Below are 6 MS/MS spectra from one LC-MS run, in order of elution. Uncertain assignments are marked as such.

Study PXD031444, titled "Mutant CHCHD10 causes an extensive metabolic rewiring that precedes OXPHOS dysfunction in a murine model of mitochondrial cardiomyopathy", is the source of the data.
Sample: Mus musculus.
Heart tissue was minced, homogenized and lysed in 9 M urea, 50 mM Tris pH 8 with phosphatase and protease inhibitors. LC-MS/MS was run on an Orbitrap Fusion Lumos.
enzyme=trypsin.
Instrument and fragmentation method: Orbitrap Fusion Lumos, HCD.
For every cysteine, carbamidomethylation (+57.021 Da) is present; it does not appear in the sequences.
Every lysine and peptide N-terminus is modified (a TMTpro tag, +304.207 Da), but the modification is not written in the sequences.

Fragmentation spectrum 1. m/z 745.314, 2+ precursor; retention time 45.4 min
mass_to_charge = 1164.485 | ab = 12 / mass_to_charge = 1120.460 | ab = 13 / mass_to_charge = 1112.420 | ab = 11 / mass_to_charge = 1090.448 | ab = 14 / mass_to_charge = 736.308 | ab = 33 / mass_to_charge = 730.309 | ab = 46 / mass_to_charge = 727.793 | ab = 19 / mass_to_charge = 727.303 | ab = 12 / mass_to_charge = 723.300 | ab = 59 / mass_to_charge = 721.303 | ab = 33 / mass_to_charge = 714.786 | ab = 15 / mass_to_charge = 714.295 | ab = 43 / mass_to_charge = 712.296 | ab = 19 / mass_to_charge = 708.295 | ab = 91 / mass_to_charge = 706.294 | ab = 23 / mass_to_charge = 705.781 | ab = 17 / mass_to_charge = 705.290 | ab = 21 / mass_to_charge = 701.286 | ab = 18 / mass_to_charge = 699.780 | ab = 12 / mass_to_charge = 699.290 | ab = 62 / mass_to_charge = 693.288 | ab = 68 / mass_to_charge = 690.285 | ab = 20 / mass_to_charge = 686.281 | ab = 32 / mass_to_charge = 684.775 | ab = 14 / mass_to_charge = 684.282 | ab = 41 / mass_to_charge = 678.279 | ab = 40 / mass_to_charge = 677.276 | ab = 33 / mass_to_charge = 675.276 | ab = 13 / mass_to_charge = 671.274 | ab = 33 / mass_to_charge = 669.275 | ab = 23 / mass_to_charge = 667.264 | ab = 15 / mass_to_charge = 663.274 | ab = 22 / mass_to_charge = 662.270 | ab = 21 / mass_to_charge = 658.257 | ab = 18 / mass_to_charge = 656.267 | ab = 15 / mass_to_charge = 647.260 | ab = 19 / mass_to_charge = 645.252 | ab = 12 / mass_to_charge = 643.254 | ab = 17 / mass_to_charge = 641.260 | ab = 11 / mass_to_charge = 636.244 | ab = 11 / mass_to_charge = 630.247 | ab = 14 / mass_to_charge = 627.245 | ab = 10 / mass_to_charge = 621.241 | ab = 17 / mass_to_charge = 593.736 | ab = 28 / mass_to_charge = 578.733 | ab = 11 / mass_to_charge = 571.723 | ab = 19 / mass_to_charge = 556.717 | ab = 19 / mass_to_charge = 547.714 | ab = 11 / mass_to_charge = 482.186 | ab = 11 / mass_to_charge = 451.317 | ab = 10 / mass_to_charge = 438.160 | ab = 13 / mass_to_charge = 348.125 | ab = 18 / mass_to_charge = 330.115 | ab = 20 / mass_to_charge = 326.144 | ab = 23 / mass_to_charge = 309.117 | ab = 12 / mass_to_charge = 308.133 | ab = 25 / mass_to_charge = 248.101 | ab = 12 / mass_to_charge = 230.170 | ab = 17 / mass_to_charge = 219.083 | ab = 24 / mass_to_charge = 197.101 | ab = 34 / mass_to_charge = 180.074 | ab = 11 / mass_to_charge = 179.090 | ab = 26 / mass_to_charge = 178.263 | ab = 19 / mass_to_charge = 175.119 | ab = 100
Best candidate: not identified

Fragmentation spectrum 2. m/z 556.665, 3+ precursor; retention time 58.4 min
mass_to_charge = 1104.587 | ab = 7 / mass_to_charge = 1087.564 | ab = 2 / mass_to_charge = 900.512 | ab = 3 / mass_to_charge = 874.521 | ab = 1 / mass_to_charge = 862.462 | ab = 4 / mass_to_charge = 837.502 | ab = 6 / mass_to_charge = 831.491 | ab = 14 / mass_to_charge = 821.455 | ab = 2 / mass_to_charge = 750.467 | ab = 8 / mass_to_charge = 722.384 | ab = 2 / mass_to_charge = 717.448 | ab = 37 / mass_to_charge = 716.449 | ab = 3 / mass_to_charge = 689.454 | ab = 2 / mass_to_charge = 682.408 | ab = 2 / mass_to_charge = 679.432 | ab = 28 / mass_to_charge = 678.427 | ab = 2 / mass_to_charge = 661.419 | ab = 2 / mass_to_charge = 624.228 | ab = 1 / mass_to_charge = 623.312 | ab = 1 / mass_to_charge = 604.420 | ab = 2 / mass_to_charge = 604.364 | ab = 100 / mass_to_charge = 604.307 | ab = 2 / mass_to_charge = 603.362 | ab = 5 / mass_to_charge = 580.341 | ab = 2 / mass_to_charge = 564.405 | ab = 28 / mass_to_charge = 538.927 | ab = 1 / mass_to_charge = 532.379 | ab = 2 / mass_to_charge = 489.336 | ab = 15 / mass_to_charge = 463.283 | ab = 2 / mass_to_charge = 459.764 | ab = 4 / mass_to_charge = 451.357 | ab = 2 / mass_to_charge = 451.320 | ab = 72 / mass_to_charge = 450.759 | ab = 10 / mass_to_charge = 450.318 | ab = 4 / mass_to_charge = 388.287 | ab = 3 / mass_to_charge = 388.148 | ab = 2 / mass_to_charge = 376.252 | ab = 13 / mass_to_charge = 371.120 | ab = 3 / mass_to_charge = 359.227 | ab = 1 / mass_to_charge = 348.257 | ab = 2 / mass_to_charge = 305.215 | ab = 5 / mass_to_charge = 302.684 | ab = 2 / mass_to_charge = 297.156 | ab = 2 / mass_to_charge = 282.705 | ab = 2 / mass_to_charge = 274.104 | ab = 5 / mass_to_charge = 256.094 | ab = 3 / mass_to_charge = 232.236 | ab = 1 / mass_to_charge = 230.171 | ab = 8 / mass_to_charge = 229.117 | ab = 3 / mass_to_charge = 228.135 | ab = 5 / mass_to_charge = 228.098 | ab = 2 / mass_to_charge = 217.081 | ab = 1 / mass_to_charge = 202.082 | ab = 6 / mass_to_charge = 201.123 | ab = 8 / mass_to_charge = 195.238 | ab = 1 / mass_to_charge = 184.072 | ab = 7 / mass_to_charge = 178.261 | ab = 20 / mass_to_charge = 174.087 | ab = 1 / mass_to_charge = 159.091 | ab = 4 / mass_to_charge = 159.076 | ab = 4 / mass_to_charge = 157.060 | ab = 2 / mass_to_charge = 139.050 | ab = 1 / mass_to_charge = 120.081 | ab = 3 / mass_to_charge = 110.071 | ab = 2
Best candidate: AIDINSADIK, secure, 99%
Species: Mus musculus
Labelled peaks: 159.076 internal SA | 174.087 internal NS-CO | 184.072 internal NS-H2O | 201.123 internal ID-CO | 202.082 internal NS | 228.135 internal IN | 229.117 internal ID | 256.094 internal SAD-H2O | 274.104 internal SAD | 282.705 y2 2+ | 305.215 cleaved tag | 348.257 a1 | 376.252 b1 | 388.148 internal NSAD | 451.320 y1 | 489.336 b2 | 564.405 y2 | 604.364 b3 | 661.419 y3-H2O | 679.432 y3 | 689.454 a4 | 717.448 b4 | 750.467 y4 | 831.491 b5 | 837.502 y5 | 900.512 b6-H2O | 1087.564 b8-NH3 | 1104.587 b8

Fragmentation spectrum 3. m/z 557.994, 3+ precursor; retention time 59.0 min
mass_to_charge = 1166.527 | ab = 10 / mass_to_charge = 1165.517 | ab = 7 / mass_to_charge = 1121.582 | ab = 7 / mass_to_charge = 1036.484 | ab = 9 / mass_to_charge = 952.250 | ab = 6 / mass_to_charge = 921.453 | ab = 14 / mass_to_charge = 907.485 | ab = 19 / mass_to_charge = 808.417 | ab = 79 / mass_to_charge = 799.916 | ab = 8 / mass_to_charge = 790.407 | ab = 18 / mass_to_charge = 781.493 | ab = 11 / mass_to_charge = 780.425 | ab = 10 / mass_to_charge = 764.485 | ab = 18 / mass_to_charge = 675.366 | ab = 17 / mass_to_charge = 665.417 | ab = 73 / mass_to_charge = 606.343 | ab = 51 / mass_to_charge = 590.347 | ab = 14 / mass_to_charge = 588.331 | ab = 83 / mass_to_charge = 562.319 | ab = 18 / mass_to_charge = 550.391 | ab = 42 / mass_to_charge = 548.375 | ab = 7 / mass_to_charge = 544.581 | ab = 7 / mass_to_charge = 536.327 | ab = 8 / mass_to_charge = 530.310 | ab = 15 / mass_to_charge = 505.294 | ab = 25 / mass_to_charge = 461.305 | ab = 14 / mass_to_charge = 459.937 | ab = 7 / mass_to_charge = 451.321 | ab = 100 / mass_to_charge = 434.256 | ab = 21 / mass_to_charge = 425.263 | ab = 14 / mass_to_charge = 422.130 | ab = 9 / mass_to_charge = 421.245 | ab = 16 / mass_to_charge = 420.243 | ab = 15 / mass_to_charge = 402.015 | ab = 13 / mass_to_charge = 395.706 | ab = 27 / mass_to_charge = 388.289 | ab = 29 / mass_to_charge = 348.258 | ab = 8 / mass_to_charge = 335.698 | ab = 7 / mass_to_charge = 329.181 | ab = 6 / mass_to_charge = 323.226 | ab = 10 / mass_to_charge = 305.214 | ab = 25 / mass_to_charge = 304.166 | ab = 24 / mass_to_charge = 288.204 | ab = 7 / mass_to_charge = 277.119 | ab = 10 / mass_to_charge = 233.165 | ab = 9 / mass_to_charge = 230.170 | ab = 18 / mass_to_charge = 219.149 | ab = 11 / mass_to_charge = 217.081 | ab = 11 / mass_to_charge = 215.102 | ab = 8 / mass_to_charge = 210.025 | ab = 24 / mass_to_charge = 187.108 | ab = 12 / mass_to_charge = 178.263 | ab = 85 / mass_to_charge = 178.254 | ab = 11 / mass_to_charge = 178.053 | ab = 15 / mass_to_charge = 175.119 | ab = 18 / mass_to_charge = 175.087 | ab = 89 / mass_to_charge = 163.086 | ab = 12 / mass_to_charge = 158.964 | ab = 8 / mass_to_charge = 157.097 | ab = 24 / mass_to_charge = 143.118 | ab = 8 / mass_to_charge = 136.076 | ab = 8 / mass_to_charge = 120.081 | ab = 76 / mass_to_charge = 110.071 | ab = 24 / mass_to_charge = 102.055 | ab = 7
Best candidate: not identified

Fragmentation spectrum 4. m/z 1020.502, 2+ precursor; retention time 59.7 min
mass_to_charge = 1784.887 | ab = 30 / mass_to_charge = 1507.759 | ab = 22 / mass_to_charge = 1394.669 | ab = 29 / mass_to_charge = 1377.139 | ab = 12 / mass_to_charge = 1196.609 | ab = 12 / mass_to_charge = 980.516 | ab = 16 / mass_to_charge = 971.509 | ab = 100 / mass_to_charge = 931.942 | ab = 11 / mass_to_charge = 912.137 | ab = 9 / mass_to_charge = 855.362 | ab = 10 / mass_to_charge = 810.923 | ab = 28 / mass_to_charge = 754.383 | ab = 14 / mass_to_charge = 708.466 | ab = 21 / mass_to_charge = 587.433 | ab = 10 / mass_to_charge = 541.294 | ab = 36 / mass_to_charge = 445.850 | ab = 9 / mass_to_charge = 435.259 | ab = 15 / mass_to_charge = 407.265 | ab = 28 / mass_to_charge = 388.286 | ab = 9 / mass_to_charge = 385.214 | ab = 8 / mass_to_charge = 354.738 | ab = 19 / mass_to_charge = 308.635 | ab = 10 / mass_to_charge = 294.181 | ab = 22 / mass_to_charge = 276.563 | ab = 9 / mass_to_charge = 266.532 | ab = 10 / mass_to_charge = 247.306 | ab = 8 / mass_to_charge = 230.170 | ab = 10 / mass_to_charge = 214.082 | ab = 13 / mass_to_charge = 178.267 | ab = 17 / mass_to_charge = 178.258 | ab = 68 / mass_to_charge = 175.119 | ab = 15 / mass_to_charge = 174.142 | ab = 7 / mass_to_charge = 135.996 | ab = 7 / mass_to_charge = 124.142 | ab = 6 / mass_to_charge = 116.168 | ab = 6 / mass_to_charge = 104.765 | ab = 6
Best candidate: no peptide assigned

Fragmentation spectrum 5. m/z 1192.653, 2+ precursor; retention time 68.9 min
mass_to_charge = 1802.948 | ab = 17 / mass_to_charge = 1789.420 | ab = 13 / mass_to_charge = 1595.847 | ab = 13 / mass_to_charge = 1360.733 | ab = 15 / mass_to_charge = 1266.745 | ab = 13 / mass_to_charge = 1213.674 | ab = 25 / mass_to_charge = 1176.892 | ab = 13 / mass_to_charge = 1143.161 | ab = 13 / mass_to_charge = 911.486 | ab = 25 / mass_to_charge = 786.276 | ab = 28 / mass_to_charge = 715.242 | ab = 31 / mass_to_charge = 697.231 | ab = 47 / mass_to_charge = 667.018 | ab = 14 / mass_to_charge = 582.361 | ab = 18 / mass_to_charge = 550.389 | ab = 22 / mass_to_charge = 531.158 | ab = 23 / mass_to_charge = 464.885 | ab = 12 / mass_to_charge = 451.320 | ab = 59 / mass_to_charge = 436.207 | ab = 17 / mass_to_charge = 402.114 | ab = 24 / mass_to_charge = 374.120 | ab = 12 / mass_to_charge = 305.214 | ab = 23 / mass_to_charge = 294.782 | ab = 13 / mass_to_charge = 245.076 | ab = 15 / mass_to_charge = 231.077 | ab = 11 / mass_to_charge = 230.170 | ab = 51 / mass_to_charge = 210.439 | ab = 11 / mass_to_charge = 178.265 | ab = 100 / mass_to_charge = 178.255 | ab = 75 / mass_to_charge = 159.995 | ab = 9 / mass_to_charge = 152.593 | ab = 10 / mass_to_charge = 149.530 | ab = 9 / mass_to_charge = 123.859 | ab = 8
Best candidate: EMSKEFIEAEMK, probable, 90%
Species: Mus musculus
Labelled peaks: 305.214 cleaved tag | 451.320 y1 | 582.361 y2 | 911.486 y5 | 1213.674 b5 | 1360.733 b6 | 1802.948 b10

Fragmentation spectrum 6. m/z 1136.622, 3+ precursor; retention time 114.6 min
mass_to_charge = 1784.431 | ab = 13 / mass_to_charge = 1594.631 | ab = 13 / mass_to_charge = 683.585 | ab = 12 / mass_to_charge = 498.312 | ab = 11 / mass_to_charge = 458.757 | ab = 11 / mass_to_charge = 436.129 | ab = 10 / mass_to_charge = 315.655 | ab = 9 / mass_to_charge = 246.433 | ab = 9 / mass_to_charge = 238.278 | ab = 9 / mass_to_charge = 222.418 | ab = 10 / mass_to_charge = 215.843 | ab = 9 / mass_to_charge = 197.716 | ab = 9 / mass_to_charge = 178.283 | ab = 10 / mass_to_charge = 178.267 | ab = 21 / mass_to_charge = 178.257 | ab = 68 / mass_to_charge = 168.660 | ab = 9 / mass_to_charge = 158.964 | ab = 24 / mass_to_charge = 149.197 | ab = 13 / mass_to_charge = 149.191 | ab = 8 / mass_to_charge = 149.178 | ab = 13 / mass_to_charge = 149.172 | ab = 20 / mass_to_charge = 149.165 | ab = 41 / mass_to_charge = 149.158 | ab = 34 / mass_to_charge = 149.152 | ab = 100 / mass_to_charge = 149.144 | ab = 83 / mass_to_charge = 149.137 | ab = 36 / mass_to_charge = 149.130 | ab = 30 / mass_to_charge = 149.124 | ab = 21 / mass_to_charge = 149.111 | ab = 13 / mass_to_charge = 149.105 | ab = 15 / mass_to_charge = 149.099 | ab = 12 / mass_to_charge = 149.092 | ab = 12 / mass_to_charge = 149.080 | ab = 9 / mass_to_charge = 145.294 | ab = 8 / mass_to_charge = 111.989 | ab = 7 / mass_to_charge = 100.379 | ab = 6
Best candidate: no confident match